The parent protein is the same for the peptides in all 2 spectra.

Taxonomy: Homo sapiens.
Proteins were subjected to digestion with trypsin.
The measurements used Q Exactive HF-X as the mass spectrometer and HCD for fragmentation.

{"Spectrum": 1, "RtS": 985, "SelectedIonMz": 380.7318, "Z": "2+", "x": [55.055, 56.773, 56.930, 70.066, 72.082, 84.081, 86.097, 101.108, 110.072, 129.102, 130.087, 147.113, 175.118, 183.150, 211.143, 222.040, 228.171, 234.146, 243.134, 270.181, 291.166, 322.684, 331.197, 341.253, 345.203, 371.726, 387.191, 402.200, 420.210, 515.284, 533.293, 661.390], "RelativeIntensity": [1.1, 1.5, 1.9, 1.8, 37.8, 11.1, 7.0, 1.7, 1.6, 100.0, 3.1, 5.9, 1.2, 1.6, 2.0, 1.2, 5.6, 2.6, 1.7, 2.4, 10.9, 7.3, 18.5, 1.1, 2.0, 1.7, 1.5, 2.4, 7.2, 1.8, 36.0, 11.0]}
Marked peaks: 147.113 y(1) +K, 234.146 y(2) +S, 291.166 y(3) +G, 420.210 y(4) +E, 533.293 y(5) +L, 661.390 y(6) +K, 331.197 y(6)^2, 228.171 b(2) +VK, 341.253 b(3) +L, 129.102 y(1)-H2O, 130.087 y(1)-NH3, 402.200 y(4)-H2O, 515.284 y(5)-H2O, 322.684 y(6)-NH3^2, 211.143 b(2)-NH3, 371.726 p-H2O^2, 243.134 internal LE, 387.191 internal LEGS, 72.082 imm(V), 84.081 imm(K-NH3), 86.097 imm(L/I), 101.108 imm(K)
Best match: VKLEGSK (confidence 0.99)

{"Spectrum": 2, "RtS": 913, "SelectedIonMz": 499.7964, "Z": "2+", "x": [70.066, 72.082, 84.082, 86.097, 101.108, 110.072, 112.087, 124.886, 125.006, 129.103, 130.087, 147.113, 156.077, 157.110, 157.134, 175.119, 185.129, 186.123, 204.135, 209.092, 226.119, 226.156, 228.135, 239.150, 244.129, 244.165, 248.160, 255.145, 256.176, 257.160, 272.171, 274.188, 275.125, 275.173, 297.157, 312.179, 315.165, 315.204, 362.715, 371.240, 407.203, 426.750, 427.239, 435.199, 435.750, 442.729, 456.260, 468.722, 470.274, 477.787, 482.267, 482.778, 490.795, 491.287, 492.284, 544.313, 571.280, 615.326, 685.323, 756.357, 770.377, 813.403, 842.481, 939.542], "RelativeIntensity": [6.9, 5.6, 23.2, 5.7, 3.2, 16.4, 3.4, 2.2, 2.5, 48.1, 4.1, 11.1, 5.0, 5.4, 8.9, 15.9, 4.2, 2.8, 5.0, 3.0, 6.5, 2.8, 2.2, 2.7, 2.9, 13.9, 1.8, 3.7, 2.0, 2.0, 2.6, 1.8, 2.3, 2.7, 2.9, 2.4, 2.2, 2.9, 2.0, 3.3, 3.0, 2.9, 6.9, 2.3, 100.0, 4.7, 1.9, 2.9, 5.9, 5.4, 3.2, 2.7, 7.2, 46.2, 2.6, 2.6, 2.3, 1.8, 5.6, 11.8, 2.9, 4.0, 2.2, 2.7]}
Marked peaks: 147.113 y(1) +K, 204.135 y(2) +G, 275.173 y(3) +A, 544.313 y(6) +PAT, 842.481 y(9) +AAR, 362.715 b(7)^2, 426.750 b(9)^2 +AG, 129.103 y(1)-H2O, 130.087 y(1)-NH3, 186.123 y(2)-H2O, 257.160 y(3)-H2O, 490.795 p-H2O^2, 491.287 p-NH3^2, 70.066 imm(P), 84.082 imm(K-NH3), 101.108 imm(K), 112.087 imm(R-NH3)
Best match: RAARPATAGK (confidence 0.99)

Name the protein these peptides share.
Protein RCC2 (RCC2, Q9P258).

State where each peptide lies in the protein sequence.
RAARPATAGK (68-77), VKLEGSK (95-101).

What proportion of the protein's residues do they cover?
They cover 3% of the protein, 17 of its 522 residues.